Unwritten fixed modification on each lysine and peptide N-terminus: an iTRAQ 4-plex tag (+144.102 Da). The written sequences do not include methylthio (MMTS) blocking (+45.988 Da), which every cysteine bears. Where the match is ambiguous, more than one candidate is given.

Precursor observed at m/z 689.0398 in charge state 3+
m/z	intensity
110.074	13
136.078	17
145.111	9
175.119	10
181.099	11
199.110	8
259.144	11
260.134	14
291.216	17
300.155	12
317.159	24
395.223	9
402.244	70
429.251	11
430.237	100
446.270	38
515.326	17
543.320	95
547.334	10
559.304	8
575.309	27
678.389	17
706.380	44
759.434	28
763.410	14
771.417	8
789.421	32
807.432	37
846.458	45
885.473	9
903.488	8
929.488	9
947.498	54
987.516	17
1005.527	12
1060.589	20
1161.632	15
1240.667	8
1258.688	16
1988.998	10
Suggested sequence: DGILYTPTLTSALEGITR
Confidence: very high
Elemental formula: C89[13C]3H153N22[15N]O30; Calculated monoisotopic mass: 2064.1225 Da; Mass error: -12.0 ppm; Explained intensity: 87%; Bonds covered: 14 of 17; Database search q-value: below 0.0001; Protein: Branched-chain-amino-acid aminotransferase (ilvE, A0A179BFF6); Taxon: Acidithiobacillus ferrooxidans; Observed mass: 2064.098 Da
Ions assigned: immonium Y (136.078), y1 (175.119), y2-NH3 (259.144), b1 (260.134), int TPT (300.155), b2 (317.159), a3 (402.244), y4-NH3 (429.251), b3 (430.237), y4 (446.270), a4 (515.326), b4 (543.320), y5 (575.309), a5 (678.389), b5 (706.380), y7 (759.434), b6-H2O (789.421), b6 (807.432), y8 (846.458), y17²⁺ (903.488), y9-H2O (929.488), y9 (947.498), b8-H2O (987.516), b8 (1005.527), y10 (1060.589), y11 (1161.632), y12-H2O (1240.667), y12 (1258.688)

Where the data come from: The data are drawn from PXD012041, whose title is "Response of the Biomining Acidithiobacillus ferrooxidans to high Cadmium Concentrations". Organism(s): Acidithiobacillus ferrooxidans ATCC 53993. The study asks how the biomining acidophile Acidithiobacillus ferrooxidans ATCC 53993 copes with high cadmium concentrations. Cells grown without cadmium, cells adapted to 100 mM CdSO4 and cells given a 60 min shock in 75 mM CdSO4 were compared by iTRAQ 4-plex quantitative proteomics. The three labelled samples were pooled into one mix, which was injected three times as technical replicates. Recorded for this sample: strain: ATCC 53993; material: cells; itraq mix: control (114), adapted to 100 mM CdSO4 (115), 60 min shock in 75 mM CdSO4 (116). The peptides come from proteins digested with trypsin. Instrument of acquisition: TripleTOF 5600.